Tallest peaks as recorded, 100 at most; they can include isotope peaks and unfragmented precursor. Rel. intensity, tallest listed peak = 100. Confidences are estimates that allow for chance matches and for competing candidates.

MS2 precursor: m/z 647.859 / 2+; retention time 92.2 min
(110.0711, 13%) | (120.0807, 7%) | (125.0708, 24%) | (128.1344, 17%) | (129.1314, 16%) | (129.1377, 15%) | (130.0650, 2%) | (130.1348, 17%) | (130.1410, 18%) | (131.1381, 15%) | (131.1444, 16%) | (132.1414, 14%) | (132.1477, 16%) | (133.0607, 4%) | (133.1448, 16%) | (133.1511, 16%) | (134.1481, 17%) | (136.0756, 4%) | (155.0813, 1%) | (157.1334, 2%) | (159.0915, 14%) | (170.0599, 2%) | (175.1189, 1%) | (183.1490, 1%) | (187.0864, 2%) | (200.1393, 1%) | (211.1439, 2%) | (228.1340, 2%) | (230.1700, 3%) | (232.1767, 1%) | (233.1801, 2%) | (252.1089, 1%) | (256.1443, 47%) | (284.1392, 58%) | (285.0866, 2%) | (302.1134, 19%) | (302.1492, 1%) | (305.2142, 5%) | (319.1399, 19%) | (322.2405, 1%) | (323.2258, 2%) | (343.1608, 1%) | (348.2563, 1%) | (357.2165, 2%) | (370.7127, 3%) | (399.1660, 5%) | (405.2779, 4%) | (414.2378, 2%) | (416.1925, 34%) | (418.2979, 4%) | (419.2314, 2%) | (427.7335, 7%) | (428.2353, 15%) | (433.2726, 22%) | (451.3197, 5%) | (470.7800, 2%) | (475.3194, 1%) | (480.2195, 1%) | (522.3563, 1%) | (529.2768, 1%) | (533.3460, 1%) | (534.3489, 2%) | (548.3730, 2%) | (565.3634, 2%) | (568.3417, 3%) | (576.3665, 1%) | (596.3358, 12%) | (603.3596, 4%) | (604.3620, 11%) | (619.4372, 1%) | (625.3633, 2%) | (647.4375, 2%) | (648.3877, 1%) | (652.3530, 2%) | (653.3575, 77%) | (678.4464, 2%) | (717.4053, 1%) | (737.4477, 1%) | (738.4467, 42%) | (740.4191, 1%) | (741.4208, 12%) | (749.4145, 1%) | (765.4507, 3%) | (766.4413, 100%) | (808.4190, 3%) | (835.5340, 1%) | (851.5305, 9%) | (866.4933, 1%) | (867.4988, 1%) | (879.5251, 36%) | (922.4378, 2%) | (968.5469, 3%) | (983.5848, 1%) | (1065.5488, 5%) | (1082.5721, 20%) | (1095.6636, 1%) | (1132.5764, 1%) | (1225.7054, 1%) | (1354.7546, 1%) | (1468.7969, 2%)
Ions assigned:
mz,ion
766.4413,b4
653.3575,b3
284.1392,int PW
256.1443,int PW-CO
738.4467,a4
879.5251,b5
416.1925,y3
433.2726,b1
302.1134,y2-NH3
319.1399,y2
130.1410,reporter
128.1344,reporter
134.1481,reporter
130.1348,reporter
131.1444,reporter
132.1477,reporter
133.1511,reporter
129.1314,reporter
133.1448,reporter
129.1377,reporter
131.1381,reporter
132.1414,reporter
159.0915,imm W
596.3358,b2
851.5305,a5
399.1660,y3-NH3
305.2142,cleaved tag
405.2779,a1
136.0756,imm Y
568.3417,a2
625.3633,a3
211.1439,int IP
749.4145,b4-NH3
529.2768,y4
183.1490,int IP-CO
Peptide candidates:
* (+304.21)-QYGIIPWN (0.99)
PTMs: a TMTpro tag on the N-terminus | Formula: C56[13C]7H92N12[15N]2O15 | Monoisotopic mass: 1293.7042 Da | Source protein: Neuronal membrane glycoprotein M6-b (Gpm6b, Q9JJK1) | Position in protein: 191-198 | Protein's organism: Rattus norvegicus | Specificity: one end was not made by the enzyme

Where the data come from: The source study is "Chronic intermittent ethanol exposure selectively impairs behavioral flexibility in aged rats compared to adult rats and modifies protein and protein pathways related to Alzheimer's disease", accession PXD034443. Material from Rattus norvegicus was analysed. Hippocampus homogenized in 8 M urea/HEPES by sonication, reduced with TCEP, alkylated with iodoacetamide, trypsin digested; TMTpro labelled, fractionated, phosphopeptides enriched for phospho runs; analysed on Q Exactive HF. Sample conditions: material: hippocampus; time: aged (70 weeks old at start); tmt mix: ethanol gavage and water gavage rats; fraction: 11. The enzyme used for digestion was trypsin. Instrument used: Q Exactive HF.